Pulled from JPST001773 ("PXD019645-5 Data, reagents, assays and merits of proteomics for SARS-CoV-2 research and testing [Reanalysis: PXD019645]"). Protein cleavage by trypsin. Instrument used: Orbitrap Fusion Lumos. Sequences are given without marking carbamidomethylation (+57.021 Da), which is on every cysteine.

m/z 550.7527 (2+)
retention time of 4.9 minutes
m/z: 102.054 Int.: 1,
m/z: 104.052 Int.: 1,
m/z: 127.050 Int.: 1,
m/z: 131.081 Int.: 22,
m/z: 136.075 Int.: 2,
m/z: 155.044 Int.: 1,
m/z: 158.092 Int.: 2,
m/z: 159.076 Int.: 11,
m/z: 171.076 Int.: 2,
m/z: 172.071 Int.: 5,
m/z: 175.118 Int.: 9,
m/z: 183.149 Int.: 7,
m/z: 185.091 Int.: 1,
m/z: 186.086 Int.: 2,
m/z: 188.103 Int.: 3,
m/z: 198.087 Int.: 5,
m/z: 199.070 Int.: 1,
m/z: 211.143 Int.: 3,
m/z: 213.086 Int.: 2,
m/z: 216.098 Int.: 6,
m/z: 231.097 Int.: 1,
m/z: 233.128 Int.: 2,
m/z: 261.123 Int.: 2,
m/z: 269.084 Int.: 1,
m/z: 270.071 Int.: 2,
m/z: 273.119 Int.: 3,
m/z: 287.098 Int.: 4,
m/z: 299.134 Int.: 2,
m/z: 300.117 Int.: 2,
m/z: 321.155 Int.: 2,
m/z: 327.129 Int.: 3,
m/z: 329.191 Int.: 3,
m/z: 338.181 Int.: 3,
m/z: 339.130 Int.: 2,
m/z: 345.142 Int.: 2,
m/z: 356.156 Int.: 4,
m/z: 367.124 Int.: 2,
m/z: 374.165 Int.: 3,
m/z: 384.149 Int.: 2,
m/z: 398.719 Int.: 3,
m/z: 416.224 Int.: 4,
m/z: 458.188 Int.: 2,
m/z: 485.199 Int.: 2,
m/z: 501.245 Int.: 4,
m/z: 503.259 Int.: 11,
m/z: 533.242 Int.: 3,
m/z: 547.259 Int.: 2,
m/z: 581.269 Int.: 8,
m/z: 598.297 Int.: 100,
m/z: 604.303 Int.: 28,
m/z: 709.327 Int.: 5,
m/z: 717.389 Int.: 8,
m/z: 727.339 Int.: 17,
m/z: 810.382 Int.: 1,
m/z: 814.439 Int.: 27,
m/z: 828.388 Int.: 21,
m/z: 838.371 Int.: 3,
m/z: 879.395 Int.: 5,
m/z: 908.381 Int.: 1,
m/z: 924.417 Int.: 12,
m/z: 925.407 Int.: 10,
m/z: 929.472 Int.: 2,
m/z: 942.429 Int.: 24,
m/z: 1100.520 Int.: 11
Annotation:
m/z 175.12: y(1)
m/z 338.18: y(2)
m/z 501.25: y(3)
m/z 598.30: y(4)
m/z 727.34: y(5)
m/z 828.39: y(6)
m/z 942.43: y(7)
m/z 159.08: b(2)
m/z 273.12: b(3)
m/z 374.17: b(4)
m/z 158.09: y(1)-NH3
m/z 321.16: y(2)-NH3
m/z 581.27: y(4)-NH3
m/z 709.33: y(5)-H2O
m/z 810.38: y(6)-H2O
m/z 924.42: y(7)-H2O
m/z 925.41: y(7)-NH3
m/z 356.16: b(4)-H2O
m/z 485.20: b(5)-H2O
m/z 908.38: b(8)-H2O
m/z 131.08: a(2)
m/z 186.09: int AN
m/z 188.10: int NT-CO
m/z 198.09: int NT-H2O
m/z 213.09: int TE-H2O
m/z 216.10: int NT
m/z 231.10: int TE
m/z 233.13: int PY-CO
m/z 261.12: int PY
m/z 327.13: int NTE-H2O
m/z 345.14: int NTE
m/z 102.05: Imm-E
m/z 136.08: Imm-Y
Peptide matches:
  SANTEPYYR | 99%
Modifications: none
Molecular formula: C48H69N13O17
Theoretical neutral mass: 1099.4934 Da
Mass error: -2.4 ppm
Matched intensity: 66%
Bonds covered: 7 of 8
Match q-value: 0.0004
Neutral mass: 1099.491 Da